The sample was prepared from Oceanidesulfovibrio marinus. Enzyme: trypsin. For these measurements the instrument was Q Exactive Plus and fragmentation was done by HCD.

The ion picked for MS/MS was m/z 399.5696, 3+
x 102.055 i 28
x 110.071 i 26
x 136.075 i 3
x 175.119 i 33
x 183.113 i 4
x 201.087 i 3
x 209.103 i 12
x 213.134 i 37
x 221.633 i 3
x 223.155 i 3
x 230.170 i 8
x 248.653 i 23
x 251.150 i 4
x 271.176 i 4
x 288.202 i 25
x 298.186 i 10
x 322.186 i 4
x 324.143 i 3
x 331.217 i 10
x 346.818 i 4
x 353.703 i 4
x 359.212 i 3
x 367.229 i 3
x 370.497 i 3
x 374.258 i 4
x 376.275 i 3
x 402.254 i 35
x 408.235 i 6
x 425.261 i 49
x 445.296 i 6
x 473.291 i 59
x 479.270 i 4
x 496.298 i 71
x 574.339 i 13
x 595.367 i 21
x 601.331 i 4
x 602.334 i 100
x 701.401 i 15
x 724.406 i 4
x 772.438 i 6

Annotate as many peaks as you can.
175.119 [y(1)+ +R], 288.202 [y(2)+ +I], 425.261 [y(3)+ +H], 213.134 [y(3)++], 496.298 [y(4)+ +A], 248.653 [y(4)++], 595.367 [y(5)+ +V], 298.186 [y(5)++], 724.406 [y(6)+ +E], 331.217 [b(1)+ +(+229.16)-T], 402.254 [b(2)+ +A], 473.291 [b(3)+ +A], 602.334 [b(4)+ +E], 701.401 [b(5)+ +V], 772.438 [b(6)+ +A], 271.176 [y(2)-NH3+], 408.235 [y(3)-NH3+], 479.270 [y(4)-NH3+], 353.703 [y(6)-H2O++], 374.258 [a(2)+], 445.296 [a(3)+], 574.339 [a(4)+], 201.087 [internal AE], 209.103 [internal AH], 223.155 [internal HI-CO], 251.150 [internal HI], 322.186 [internal AHI], 102.055 [imm. E], 110.071 [imm. H], 230.170 [cleaved tag]

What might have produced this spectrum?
{"(+229.16)-TAAEVAHIR": "99%"}